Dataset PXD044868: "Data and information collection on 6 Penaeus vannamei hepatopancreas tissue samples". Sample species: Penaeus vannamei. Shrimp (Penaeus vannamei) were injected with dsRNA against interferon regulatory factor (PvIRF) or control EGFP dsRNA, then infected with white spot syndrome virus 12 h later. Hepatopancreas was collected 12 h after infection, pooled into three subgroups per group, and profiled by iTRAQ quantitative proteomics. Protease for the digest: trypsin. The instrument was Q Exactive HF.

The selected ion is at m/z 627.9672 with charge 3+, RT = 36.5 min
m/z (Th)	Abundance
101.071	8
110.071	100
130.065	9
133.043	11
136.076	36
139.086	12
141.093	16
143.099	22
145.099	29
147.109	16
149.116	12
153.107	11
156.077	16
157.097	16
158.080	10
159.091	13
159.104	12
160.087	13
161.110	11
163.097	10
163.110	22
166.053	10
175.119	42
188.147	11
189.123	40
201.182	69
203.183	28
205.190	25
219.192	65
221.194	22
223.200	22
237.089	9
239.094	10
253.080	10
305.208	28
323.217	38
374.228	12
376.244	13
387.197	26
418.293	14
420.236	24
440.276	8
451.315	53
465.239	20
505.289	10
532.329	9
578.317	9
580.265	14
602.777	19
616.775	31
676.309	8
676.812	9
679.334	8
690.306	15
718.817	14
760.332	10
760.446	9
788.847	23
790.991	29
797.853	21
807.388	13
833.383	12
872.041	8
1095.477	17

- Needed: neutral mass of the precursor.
  Take the m/z, subtract 1.00728, multiply what remains by 3, and you get 1880.880 Da.

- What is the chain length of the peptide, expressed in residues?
  Peptide length = 14 residues.

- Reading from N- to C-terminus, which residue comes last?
  It is glycine (G).

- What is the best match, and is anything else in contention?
  (+304.21)-DC(+57.02)VQC(+57.02)QHFGTGVLG
Reliability: very strong, 99%

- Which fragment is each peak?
  101.071 imm Q; 110.071 imm H; 133.043 imm C(cam); 189.123 y2; 305.208 intact tag; 420.236 b1; 580.265 b2; 616.775 b7++; 679.334 b3; 690.306 b8++; 718.817 b9++; 760.332 b10-H2O++; 788.847 b11-H2O++; 797.853 b11++; 807.388 b4; 1095.477 b6

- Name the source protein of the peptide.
  Integrin beta (C7M84_015801, A0A3R7QFX7), residues 641 to 654 (other genes whose proteins hold it: 1).

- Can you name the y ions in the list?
  y2.